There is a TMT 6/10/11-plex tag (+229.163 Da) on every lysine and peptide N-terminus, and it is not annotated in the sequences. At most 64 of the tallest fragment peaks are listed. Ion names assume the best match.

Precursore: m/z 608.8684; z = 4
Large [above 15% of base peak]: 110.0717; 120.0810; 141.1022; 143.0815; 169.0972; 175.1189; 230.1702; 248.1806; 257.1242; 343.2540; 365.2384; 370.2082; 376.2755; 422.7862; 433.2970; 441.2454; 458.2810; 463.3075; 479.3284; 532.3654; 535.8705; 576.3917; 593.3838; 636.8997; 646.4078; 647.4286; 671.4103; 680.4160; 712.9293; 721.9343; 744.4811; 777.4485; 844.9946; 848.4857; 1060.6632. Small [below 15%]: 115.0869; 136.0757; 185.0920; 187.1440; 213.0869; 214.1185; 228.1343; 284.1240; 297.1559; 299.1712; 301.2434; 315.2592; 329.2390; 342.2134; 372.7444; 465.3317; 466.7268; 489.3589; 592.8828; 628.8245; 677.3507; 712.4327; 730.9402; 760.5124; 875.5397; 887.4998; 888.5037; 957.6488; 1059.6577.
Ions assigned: 230.1702 cleaved tag, 463.3075 y2+, 593.3838 b7++, 376.2755 y1+, 576.3917 y3+, 479.3284 b5++, 744.4811 y5+, 671.4103 b9-H2O++, 647.4286 y4+, 636.8997 b8++, 721.9343 b10-H2O++, 844.9946 b12++, 535.8705 b6++, 680.4160 b9++, 422.7862 b4++, 372.7444 y5++, 284.1240 internal-DPA, 730.9402 b10++, 957.6488 b5+
Top candidate: KGSLLIDSSTIDPAISK
ID confidence: 99%
Alternatives: none in contention
Modified residues: only the fixed ones
Elemental formula: C100[13C]12H193N22[15N]3O33
Explained intensity: 43%
Cleavages seen: 12 of 16
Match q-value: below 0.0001
From protein: 3-hydroxyisobutyrate dehydrogenase (HIBADH, F6XXT9)
Residues: 207-223
Organism: Equus caballus
Order not shown by the fragments: K1-L4, I11-D12

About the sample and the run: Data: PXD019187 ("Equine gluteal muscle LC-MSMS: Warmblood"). Species: Equus caballus. The sample: strain: Warmblood; material: gluteus medius muscle; mixed groups: myofibrillar myopathy and control horses in one TMT10 set; extract: RIPA buffer protein extract, tryptic peptides. Enzyme used for proteolysis: trypsin. Instrument used: Q Exactive HF.